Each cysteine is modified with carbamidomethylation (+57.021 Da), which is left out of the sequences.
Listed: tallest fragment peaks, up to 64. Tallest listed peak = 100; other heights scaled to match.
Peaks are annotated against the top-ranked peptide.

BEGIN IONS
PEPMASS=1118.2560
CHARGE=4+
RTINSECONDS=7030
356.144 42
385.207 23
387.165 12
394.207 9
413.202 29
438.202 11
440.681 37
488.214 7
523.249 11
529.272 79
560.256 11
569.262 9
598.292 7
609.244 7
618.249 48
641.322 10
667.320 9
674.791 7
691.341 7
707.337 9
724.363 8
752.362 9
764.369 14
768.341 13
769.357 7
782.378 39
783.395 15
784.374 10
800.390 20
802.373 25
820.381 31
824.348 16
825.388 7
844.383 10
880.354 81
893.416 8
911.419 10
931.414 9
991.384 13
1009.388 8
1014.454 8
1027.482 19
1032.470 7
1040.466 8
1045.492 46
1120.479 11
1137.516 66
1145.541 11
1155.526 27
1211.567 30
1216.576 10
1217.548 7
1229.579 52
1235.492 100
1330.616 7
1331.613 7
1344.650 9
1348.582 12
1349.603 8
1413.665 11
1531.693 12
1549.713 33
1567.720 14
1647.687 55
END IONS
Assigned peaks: [(356.144, "int(PEE)"), (387.165, "b3-H2O"), (394.207, "int(PPAQ)"), (413.202, "int(PSDL)"), (440.681, "y7(2+)"), (488.214, "b4-H2O"), (523.249, "b9(2+)"), (529.272, "y4"), (569.262, "y10-H3PO4(2+)"), (598.292, "y5-H3PO4"), (609.244, "y10-H2O(2+)"), (618.249, "y10(2+)"), (674.791, "y11(2+)"), (691.341, "b6"), (782.378, "y7-H3PO4"), (802.373, "b7-H2O"), (820.381, "b7"), (824.348, "y14(2+)"), (880.354, "y7"), (911.419, "y8-H3PO4"), (991.384, "y8-H2O"), (1009.388, "y8"), (1027.482, "b9-H2O"), (1040.466, "y9-H3PO4"), (1045.492, "b9"), (1137.516, "y10-H3PO4"), (1211.567, "b11-H2O"), (1229.579, "b11"), (1235.492, "y10"), (1330.616, "b25(2+)"), (1348.582, "y11"), (1549.713, "y14-H3PO4"), (1647.687, "y14")]
Assignment: EFQTGKEPQPSPPAQETGYSTLAQSYPSDLPEEPSS(+79.97)PQER
How sure: 0.85
Molecular formula: C190H286N49O74P
Calculated mass: 4468.9860 Da
Precursor mass error: +2.0 ppm
Intensity explained: 74%
Backbone bonds with an ion: 11 of 39
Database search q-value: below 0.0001
Stretches of unproven order: E1-K6, P8-Q9, P10-S11, P12-S25, P27-D29, P31-E32, P34-S36, P37-R40

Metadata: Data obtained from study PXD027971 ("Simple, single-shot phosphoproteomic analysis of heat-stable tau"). The study's record names Macaca mulatta and Rattus norvegicus. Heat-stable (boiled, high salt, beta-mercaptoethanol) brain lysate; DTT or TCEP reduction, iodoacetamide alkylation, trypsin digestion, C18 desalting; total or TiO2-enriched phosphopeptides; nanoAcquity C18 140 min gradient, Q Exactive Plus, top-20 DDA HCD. Experimental condition: material: dorsolateral prefrontal cortex; time: 15.5 years of age; age group: young; extract: heat-stable fraction, TiO2 phosphopeptide enrichment. Proteolysis was carried out with trypsin.